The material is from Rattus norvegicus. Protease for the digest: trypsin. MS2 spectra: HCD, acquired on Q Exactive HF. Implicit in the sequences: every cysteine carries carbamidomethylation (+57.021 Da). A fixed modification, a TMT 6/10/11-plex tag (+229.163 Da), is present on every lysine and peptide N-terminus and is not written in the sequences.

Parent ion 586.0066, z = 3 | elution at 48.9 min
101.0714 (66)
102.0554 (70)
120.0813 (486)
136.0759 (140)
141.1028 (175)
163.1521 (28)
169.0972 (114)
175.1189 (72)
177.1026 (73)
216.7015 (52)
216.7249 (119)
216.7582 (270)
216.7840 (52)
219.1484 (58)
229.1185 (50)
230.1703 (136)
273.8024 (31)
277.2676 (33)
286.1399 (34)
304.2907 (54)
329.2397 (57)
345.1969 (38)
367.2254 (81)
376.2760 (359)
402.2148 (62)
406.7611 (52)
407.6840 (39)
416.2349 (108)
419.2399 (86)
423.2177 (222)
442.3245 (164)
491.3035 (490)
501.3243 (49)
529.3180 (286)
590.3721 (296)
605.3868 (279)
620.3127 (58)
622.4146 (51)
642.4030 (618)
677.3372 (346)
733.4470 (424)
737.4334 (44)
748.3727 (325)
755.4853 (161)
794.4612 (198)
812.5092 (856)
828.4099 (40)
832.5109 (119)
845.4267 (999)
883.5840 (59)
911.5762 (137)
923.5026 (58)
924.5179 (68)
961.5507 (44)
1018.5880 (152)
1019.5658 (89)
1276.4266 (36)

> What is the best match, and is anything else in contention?
DALLLGVPAGSNPFR [99%]

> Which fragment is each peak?
120.0813 -> Imm-F, 141.1028 -> internal PA-CO, 169.0972 -> internal PA, 175.1189 -> y1, 230.1703 -> cleaved tag, 345.1969 -> b1, 402.2148 -> y3-NH3, 416.2349 -> b2, 419.2399 -> y3, 423.2177 -> y8++, 501.3243 -> a3, 529.3180 -> b3, 620.3127 -> y5, 642.4030 -> b4, 677.3372 -> y6, 748.3727 -> y7, 755.4853 -> b5, 812.5092 -> b6, 845.4267 -> y8, 883.5840 -> a7, 911.5762 -> b7